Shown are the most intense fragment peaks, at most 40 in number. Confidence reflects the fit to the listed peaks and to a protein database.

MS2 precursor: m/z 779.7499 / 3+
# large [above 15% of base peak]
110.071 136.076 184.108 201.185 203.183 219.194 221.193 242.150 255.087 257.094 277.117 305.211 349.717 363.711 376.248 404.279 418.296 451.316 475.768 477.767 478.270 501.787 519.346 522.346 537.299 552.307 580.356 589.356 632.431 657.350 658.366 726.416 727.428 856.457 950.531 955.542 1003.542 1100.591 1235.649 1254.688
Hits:
* [+304.2054]-TIIM[+15.9949]NGPMGVFEFEK[+304.2054], 98%
Mods: an iTRAQ 8-plex tag on the N-terminus, oxidation on M4 and an iTRAQ 8-plex tag on K15; Molecular formula: C92[13C]14H169N23[15N]2O29S2; Theoretical neutral mass: 2336.2370 Da; Bonds covered: 9 of 14; Source protein: Phosphoglycerate kinase (PGK1, Q9M7P7); Residues: 356-370; Organism: Phaeodactylum tricornutum; Neutral mass: 2336.228 Da; Order not fixed by the main ion series: T1-I2, M4-G6, P7-G9
Fragment annotation:
| m/z | ion |
|---|---|
| 451.316 | y1 |
| 727.428 | y3 |
| 950.531 | b6 |
| 1003.542 | y5 |
| 305.211 | intact tag |
| 856.457 | y4 |
| 580.356 | y2 |
| 632.431 | b3 |
| 519.346 | b2 |
| 1235.649 | b9 |

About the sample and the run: Species: Phaeodactylum tricornutum. Experimental condition: material: cells. Protein digestion was performed with trypsin. Mass spectrometer used: LTQ Orbitrap Velos.